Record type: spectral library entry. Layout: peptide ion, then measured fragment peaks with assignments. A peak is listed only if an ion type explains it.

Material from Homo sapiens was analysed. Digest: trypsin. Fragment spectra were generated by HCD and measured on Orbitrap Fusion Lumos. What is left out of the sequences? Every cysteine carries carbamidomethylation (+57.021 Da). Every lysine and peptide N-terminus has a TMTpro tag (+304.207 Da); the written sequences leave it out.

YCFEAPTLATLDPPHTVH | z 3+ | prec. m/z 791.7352
110.071 = 53 <imm H>
120.081 = 141 <imm F>
156.077 = 119 <y1+>
171.113 = 77 <int(PT-CO)>
181.097 = 167 <int(PT-H2O)>
199.107 = 72 <int(PT)>
252.134 = 62 <int(APT-H2O)>
270.145 = 48 <int(APT)>
277.118 = 70 <int(FE)>
294.180 = 61 <int(PTL-H2O)>
312.191 = 44 <int(PTL)>
344.182 = 150 <y6++>
383.229 = 54 <int(APTL)>
433.219 = 55 <int(PPHT)>
468.278 = 119 <b1+>
493.251 = 92 <y4+>
499.751 = 43 <y9-H2O++>
532.288 = 129 <int(PPHTV)>
590.304 = 88 <y5+>
628.309 = 266 <b2+>
669.347 = 69 <y6-H2O+>
687.357 = 1000 <y6+>
747.380 = 41 <a3+>
775.377 = 172 <b3+>
876.424 = 63 <a4+>
904.420 = 541 <b4+>
947.461 = 53 <a5+>
975.456 = 838 <b5+>
998.498 = 44 <y9-H2O+>
1016.517 = 74 <y9+>
1087.552 = 66 <y10+>
1155.546 = 119 <b7-H2O+>
1173.556 = 121 <b7+>
Estimated confidence: 99%